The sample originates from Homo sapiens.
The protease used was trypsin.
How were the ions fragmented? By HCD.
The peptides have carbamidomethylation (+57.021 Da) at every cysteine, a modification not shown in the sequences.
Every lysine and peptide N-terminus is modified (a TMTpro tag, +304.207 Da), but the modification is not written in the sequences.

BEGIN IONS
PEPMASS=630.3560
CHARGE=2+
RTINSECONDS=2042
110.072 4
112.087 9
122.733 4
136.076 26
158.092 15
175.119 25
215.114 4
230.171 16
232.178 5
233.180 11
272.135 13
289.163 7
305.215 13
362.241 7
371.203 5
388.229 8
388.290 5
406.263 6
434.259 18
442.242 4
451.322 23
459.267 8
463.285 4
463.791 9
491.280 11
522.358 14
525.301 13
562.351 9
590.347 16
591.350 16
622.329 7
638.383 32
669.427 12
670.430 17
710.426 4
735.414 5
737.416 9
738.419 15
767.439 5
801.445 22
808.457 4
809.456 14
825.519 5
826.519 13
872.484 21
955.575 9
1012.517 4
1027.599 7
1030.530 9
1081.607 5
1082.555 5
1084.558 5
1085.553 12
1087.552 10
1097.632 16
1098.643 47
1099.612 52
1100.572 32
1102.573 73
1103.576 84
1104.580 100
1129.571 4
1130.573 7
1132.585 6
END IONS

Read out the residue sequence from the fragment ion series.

The 2+ precursor at m/z 630.3560 corresponds to a neutral mass of 1258.697 Da.

y series from the C-terminal end, starting value H2O + H+ (19.018):
y1 175.119: +156.101 = R
y 289.163: +114.044 = possibly N, or G + G
y 388.229: +99.066 = V
y 459.267: +71.038 = A
y 622.329: +163.062 = Y
y 735.414: +113.085 = L/I
Delta mass, final y ion to intact peptide (MH+): 524.29 = tentatively G + Y, after taking off the terminal +304.21, order unknown

For the b series, read from the N-terminus and start from a proton (1.007):
b2 525.301: +524.294 = tentatively G + Y, after taking off the terminal +304.21, order unknown
b3 638.383: +113.082 = L/I
b4 801.445: +163.062 = Y
b5 872.484: +71.039 = A

Combined: [gap 524.294]LYAV[gap 114.044]R. These steps give only the mass of each gap. I and L are not distinguished.

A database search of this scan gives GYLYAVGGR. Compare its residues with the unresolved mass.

524.294 Da is [+304.2071]-GY, whose residues add up to 524.292.
114.044 Da is GG, whose residues add up to 114.043.
Total: 1258.699 Da calculated, 1258.697 Da from the precursor.

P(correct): 99%
Assignments: y1 at 175.119; y3 at 289.163; y4 at 388.229; y5 at 459.267; y6 at 622.329; y7 at 735.414; b2 at 525.301; b3 at 638.383; b4 at 801.445; b5 at 872.484; y1-NH3 at 158.092; y2-NH3 at 215.114; y3-NH3 at 272.135; y4-NH3 at 371.203; y5-NH3 at 442.242; R-NH3 immonium at 112.087; Y immonium at 136.076; intact tag at 305.215